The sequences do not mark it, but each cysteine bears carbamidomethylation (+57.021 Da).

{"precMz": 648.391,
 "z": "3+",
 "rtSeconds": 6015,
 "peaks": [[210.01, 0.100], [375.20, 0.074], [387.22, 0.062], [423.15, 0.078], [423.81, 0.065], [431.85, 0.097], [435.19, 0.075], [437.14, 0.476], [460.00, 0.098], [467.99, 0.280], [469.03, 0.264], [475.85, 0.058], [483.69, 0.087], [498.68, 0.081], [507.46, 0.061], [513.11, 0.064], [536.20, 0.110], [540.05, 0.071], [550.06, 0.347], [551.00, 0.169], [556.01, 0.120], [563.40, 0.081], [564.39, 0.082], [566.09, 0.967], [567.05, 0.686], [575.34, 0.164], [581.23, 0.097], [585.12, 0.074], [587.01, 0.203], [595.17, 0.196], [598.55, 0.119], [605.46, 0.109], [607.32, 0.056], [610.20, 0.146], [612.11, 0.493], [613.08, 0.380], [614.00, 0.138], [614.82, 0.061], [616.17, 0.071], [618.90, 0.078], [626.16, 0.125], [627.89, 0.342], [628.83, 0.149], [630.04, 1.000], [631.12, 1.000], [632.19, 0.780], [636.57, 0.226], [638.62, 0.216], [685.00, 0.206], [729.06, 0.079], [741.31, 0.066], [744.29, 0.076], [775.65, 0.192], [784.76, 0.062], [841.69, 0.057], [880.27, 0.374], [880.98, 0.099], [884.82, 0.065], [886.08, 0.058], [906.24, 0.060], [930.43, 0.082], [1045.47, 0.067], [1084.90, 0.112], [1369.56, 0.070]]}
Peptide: ALPLPPDLLDPLLLSSLR
Match confidence: 0.90
Runners-up: -
Modifications: none; Molecular formula: C91H155N21O25; Explained intensity: 9%; Bond coverage: 6 of 17; Observed mass: 1942.151 Da; Residues whose order the peaks leave open: A1-L2, P3-L9, P11-L13, S16-R18
What each peak is: 880.27 y16++, 685.00 b13++, 575.34 y5+, 930.43 b9+, 375.20 y3+, 1045.47 b10+, 741.31 b14++, 507.46 y9++

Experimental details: Peptides were generated by digestion with trypsin. MS2 fragmentation method: CID. MS2 resolution: low (0.5 m/z tolerance).